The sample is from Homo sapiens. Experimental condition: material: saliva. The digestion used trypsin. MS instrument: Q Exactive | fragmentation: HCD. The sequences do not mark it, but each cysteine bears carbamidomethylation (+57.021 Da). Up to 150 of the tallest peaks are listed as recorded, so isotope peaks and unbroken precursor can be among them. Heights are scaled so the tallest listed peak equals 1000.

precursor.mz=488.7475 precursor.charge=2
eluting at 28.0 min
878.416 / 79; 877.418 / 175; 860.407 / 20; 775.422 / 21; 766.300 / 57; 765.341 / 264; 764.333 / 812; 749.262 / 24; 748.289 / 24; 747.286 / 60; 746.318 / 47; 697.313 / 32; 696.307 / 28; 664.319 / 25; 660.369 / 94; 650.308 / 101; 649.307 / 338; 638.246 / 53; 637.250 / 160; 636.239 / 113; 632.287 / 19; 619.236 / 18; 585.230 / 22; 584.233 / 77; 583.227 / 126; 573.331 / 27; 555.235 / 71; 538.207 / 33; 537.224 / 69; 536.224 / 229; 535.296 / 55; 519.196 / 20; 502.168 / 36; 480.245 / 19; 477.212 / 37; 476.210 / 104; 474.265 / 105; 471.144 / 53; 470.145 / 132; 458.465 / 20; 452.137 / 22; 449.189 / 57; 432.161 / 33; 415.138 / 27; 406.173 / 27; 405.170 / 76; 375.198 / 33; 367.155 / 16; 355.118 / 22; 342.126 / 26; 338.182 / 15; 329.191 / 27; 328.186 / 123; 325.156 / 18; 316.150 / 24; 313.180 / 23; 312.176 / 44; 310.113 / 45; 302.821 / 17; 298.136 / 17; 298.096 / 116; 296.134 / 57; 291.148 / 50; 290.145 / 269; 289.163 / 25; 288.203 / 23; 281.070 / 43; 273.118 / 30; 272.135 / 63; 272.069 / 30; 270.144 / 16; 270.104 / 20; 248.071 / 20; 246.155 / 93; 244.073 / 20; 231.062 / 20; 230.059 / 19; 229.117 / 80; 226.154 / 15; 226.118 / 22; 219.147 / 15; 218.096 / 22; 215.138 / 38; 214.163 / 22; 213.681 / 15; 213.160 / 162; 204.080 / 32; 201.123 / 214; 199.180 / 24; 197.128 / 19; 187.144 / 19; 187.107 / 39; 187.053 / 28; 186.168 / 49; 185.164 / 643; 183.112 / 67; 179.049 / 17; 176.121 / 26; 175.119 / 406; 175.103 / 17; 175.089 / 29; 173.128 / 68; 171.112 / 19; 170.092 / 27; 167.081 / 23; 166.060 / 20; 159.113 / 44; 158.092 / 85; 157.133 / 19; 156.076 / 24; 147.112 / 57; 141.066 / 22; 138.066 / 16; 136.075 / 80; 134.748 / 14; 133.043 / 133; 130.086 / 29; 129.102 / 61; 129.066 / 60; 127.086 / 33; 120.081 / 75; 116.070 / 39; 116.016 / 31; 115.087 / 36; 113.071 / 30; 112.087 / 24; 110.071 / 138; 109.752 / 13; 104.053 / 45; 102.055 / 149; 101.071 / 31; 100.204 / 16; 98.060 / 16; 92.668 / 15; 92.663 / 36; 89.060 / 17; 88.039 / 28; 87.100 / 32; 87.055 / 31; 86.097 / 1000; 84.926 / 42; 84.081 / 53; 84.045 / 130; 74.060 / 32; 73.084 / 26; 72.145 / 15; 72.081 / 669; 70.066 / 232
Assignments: 86.097 = immonium L/I; 764.333 = y6+; 72.081 = immonium V; 185.164 = a2+; 175.119 = y1+; 649.307 = y5+; 765.341 = y6+ isotope; 536.224 = y4+; 201.123 = int. LS; 877.418 = y7+; 213.160 = b2+; 133.043 = immonium C(cam); 328.186 = b3+; 650.308 = y5+ isotope; 158.092 = y1-NH3+; 229.117 = int. LD; 878.416 = y7+ isotope; 537.224 = y4+ isotope; 173.128 = int. LS-CO; 183.112 = int. LS-H2O; 272.135 = y2-NH3+; 449.189 = y3+; 186.168 = a2+ isotope; 746.318 = y6-H2O+; 432.161 = y3-NH3+; 87.100 = immonium L/I isotope; 87.055 = immonium N; 88.039 = immonium D; 329.191 = b3+ isotope; 176.121 = y1+ isotope; 73.084 = immonium V isotope; 289.163 = y2+; 316.150 = y5-H2O++; 112.087 = immonium R-NH3; 214.163 = b2+ isotope; 519.196 = y4-NH3+; 248.071 = int. SC; 632.287 = y5-NH3+; 230.059 = int. SC-H2O; 325.156 = y5++
Proposed sequence: VLDLSCNR [0.99]
Formula: C39H69N13O14S
Bonds covered: 7 of 7
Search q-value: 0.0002
Protein: Monocyte differentiation antigen CD14 (CD14, P08571)
Neutral mass: 975.480 Da